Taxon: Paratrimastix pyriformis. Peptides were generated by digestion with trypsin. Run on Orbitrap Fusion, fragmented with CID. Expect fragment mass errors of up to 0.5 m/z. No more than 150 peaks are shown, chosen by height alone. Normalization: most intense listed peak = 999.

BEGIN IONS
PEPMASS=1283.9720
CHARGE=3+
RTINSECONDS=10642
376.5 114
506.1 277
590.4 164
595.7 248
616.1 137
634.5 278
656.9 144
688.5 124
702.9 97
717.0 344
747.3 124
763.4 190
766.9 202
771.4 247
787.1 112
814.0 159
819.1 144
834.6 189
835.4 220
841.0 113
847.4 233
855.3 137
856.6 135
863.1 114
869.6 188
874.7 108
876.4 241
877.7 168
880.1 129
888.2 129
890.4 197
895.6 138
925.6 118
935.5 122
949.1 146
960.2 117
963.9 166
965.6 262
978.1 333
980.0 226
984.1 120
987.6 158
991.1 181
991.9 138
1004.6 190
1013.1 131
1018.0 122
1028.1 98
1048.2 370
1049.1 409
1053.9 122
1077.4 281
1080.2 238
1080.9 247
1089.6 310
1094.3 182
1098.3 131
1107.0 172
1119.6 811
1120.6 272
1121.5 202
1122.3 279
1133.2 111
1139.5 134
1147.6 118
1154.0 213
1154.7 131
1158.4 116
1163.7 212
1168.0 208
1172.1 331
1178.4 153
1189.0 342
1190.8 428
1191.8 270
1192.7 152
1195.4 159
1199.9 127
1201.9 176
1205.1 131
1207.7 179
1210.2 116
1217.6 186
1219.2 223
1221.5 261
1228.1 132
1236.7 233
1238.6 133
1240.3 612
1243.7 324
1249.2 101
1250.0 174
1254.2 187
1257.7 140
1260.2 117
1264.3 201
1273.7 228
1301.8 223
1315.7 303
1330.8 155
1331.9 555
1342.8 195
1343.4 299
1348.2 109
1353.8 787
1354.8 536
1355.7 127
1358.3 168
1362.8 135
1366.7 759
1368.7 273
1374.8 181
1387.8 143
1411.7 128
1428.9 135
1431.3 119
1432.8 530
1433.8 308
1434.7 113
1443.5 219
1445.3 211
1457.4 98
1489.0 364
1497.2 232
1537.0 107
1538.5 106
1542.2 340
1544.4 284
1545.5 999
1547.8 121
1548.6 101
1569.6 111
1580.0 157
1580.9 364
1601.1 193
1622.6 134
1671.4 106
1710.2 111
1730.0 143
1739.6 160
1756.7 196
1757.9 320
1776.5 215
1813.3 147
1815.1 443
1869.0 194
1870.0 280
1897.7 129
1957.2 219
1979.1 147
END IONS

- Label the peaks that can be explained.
  634.5 → y3 +EEK[TMT6plex]
1004.6 → y6 +QLE
1119.6 → y7 +D
1432.8 → y10 +NQA
717.0 → y10^2+
1580.0 → y11 +F
991.9 → y15^2+
1048.2 → y16^2+ +L
1249.2 → y20^2+
834.6 → b6
1353.8 → b10
1869.0 → b15
1544.4 → b26^2+
987.6 → y6-NH3
1240.3 → y20-H2O^2+
590.4 → b4-H2O
1190.8 → b9 or y8
1330.8 → y21^2+ or b22^2+
1120.6 → y7 M+1
1354.8 → b10 M+1
1433.8 → y10 M+1

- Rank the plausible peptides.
  [TMT6plex]-AYGSLLQDLYGDTELSDSLFNQADQLEEEK[TMT6plex] (99%)

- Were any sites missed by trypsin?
  No missed cleavages.

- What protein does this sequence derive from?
  Uncharacterized protein (PAPYR_3739, A0ABQ8URN8), residues 44 to 73.